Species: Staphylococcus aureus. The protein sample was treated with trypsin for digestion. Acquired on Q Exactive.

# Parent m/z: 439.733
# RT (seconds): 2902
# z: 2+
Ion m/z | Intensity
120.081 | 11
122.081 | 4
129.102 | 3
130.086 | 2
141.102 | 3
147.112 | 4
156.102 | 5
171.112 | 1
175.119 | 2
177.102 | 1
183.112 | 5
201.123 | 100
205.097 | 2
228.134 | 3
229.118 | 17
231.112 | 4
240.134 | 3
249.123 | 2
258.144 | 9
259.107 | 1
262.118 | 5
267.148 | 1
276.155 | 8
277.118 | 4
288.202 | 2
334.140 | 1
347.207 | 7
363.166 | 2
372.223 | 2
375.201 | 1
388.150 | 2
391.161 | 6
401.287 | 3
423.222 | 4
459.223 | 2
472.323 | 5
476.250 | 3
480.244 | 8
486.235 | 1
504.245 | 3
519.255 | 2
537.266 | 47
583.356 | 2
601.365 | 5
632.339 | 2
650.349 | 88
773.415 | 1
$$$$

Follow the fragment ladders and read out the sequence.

From precursor m/z 439.733 and charge 2+, the neutral mass comes to 877.451 Da.

Reading the y ions from the C-terminus, with water plus a proton (19.018) as the start:
y1 147.112: +128.094 = K
y2 276.155: +129.043 = E
y3 423.222: +147.067 = F
y4 480.244: +57.022 = G
y5 537.266: +57.022 = G
y6 650.349: +113.083 = L/I
From: last y ion; to: whole peptide (MH+); difference: 228.11 = a mass that would fit D + L/I, or E + V, or M + P

That gives (228.11 Da)LGGFEK; these steps do not settle the rest. L = Leu or Ile.

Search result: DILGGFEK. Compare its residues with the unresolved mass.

DI weighs 228.111, for the gap of 228.11.
The peptide's calculated mass is 877.455 Da.

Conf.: 0.99
Labelled peaks: 120.081 Imm-F, 129.102 y1-H2O, 130.086 y1-NH3, 147.112 y1, 171.112 int(LG), 177.102 int(GF-CO), 201.123 a2, 205.097 int(GF), 228.134 int(LGG), 229.118 b2, 249.123 int(FE-CO), 258.144 y2-H2O, 259.107 int(FE-H2O), 262.118 int(GGF), 276.155 y2, 277.118 int(FE), 334.140 int(GFE), 375.201 int(LGGF), 391.161 int(GGFE), 423.222 y3, 480.244 y4, 519.255 y5-H2O, 537.266 y5, 632.339 y6-H2O, 650.349 y6